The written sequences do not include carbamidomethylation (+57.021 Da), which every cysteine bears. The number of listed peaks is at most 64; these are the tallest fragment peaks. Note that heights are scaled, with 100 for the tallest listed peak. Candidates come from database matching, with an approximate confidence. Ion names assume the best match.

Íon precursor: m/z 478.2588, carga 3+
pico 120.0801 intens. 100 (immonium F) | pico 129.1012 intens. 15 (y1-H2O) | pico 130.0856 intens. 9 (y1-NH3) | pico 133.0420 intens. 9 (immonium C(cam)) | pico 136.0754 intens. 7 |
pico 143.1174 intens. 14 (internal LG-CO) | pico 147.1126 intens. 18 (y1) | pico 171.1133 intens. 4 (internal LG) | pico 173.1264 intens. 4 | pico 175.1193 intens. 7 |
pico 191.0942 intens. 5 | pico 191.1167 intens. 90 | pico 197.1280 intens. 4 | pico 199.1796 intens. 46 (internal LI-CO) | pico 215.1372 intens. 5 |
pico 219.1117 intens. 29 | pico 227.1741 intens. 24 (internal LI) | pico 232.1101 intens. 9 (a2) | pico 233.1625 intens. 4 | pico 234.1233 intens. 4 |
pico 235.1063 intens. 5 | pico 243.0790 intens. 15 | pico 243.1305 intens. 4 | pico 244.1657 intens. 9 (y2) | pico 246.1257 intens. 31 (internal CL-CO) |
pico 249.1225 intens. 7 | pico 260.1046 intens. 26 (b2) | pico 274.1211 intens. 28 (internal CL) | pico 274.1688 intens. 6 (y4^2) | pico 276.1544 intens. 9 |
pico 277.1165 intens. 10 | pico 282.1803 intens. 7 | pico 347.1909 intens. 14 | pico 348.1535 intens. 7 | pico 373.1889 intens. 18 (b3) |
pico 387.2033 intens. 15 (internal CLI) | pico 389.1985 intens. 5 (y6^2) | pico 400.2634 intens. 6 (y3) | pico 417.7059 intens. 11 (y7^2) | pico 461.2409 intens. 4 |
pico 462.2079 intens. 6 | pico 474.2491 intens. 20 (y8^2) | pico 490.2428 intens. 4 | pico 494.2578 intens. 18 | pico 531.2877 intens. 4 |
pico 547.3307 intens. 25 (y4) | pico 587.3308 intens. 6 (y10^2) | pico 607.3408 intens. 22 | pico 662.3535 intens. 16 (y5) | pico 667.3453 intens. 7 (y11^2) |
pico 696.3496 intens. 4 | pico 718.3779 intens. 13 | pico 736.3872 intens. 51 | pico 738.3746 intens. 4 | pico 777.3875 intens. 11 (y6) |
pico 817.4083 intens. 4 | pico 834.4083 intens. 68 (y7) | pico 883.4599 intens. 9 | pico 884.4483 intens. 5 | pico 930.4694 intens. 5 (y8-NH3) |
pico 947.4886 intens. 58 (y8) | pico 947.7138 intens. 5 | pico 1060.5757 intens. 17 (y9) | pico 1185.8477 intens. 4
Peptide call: VCLILGDDFRPK [99%]
Intensity explained: 62%; Protein's organism: Caenorhabditis elegans; Measured neutral mass: 1431.755 Da; Termini: one end was not made by the enzyme; Residues the ladder does not order: none

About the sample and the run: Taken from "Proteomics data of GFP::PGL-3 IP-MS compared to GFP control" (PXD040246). Organism of origin: Caenorhabditis elegans. Conditions of this sample: material: embryos; treatment: heat stress (26 °C); extract: GFP-Trap immunoprecipitation. The proteins were cleaved with trypsin. The instrument was Orbitrap Exploris 480, and the fragmentation method was HCD.